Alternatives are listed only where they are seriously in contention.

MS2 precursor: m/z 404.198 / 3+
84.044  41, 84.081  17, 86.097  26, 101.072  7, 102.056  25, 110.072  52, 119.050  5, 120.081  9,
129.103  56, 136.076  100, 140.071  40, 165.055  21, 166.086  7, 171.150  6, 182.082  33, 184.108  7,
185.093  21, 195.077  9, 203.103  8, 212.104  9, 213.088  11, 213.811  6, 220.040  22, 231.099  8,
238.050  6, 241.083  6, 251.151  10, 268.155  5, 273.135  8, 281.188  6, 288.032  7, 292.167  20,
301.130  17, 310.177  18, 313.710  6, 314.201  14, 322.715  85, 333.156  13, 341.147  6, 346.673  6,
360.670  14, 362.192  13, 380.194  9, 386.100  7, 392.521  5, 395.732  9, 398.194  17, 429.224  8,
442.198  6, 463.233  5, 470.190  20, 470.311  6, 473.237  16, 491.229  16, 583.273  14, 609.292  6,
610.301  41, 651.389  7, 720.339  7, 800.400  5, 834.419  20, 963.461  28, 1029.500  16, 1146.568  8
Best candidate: QTEELHYKY
Probability: 99%
Modifications: none | Calculated monoisotopic mass: 1209.5666 Da | Matched intensity: 61% | Cleavages seen: 6 of 8 | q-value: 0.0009 | Protein match: Zinc finger protein 322 (ZNF322, Q6U7Q0)
Fragment ions: 84.044 is imm E-H2O; 84.081 is imm K-NH3; 86.097 is imm L/I; 101.072 is a1+; 102.056 is imm E; 110.072 is imm H; 136.076 is imm Y; 182.082 is y1+; 203.103 is internal-TE-CO; 212.104 is b2-H2O+; 213.088 is b2-NH3+; 231.099 is internal-TE; 251.151 is internal-LH; 273.135 is internal-HY-CO; 292.167 is y2-H2O+; 301.130 is internal-HY; 310.177 is y2+; 341.147 is b3-H2O+; 360.670 is b6-H2O++; 362.192 is y5++; 380.194 is internal-ELH; 398.194 is precursor-H2O+++; 429.224 is internal-HYK; 442.198 is b7-H2O++; 470.190 is b4-H2O+; 473.237 is y3+; 491.229 is y7++; 583.273 is b5-H2O+; 610.301 is y4+; 720.339 is b6-H2O+; 834.419 is y6-H2O+; 963.461 is y7-H2O+; 1029.500 is b8+

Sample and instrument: Species: Homo sapiens. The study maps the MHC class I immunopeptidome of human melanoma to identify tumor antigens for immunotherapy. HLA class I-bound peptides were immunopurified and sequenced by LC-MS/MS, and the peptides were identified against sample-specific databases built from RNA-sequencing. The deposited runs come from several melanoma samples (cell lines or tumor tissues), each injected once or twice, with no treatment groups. Sample details: extract: MHC class I immunoprecipitated peptides. Enzyme: none (no digestion step). The data come from orbitrap.